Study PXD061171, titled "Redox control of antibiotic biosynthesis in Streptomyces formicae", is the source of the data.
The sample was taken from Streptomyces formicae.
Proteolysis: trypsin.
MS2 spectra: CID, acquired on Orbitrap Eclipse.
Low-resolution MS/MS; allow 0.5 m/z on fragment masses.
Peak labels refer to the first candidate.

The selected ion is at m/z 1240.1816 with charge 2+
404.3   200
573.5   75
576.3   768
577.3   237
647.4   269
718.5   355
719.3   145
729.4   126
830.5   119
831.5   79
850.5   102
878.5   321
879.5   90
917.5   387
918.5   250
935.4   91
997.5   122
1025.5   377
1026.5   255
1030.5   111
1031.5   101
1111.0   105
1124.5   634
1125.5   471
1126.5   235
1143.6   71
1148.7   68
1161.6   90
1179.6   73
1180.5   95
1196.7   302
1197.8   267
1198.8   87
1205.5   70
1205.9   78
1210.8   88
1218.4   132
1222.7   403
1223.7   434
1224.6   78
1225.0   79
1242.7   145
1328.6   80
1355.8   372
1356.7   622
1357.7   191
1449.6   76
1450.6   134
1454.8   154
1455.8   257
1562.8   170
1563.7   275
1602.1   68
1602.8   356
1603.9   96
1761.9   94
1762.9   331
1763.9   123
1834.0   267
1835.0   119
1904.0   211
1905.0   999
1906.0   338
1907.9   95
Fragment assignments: b3 at 576.3, b8 at 1124.5, b8 M+1 at 1125.5, y12-NH3 at 1223.7, y9 at 917.5, b7 at 1025.5, y13 at 1355.8, b5 at 718.5, b6 at 878.5, b4 at 647.4, b7 M+1 at 1026.5, y9 M+1 at 918.5, b3 M+1 at 577.3, y18 at 1904.0, b1 at 404.3, b12 at 1562.8, y14 at 1454.8, b5 M+1 at 719.3, y7 at 729.4, a7 at 997.5, y8 at 830.5, y10 at 1030.5, a6 at 850.5, y16 at 1761.9, b6 M+1 at 879.5, y8 M+1 at 831.5, y12-NH3 M+1 at 1224.6, b11 at 1449.6, y5 at 573.5, y11 at 1143.6, y15 at 1602.1
Rank 1: (tmtpro)-VGDAAC(cam)FVDPLLSTGVTLALR
Chance of being right: 0.99
Mods: a TMTpro tag on the N-terminus and carbamidomethylation on C6 | Formula: C104[13C]7H184N26[15N]2O33S | Calculated monoisotopic mass: 2478.3477 Da | Precursor error: +0.4 ppm | Share of listed intensity explained: 52% | Cleavages seen: 13 of 20 | From protein: FAD-binding protein (KY5_6674, A0A291QJE3) | Position in protein: 293-313 | Organism: Streptomyces formicae | Precursor neutral mass: 2478.349 Da